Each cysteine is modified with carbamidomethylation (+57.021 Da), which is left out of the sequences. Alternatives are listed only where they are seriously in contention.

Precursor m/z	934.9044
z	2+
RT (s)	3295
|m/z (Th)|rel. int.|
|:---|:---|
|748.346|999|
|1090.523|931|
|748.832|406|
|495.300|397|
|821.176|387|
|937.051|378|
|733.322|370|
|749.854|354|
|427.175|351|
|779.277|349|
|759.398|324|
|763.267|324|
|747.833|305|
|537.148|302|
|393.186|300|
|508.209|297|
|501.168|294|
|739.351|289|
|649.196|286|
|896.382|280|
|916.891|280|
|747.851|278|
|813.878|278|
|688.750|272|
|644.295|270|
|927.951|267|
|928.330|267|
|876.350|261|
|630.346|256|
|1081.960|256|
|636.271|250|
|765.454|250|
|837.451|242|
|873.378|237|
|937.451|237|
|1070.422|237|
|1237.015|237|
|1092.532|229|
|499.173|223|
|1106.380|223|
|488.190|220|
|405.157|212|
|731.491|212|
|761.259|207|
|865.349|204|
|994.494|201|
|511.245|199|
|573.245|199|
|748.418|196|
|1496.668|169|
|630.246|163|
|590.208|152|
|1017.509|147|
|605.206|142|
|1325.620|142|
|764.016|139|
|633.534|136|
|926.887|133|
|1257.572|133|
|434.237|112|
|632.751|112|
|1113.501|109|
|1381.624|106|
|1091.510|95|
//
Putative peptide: ENMPFCPSFEPDSLAK
P(correct): 90%
Other possibilities: none
Monoisotopic mass: 1867.8121 Da
Share of listed intensity explained: 16%
Bond coverage: 5 of 15
Observed mass: 1867.794 Da
Residues whose order the peaks leave open: E1-M3, P4-C6, S8-F9, P11-K16
Fragment assignments: 630.346 [y6], 759.398 [y7 +E], 1090.523 [y10 +PSF], 747.851 [y13^2+ +PFC], 779.277 [b6], 876.350 [b7 +P], 739.351 [y13-NH3^2+]

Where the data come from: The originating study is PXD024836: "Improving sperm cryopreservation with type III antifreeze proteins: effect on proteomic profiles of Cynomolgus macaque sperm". Recorded for this sample: organism: Macaca fascicularis; material: sperm. enzyme=trypsin. Source instrument: timsTOF Pro.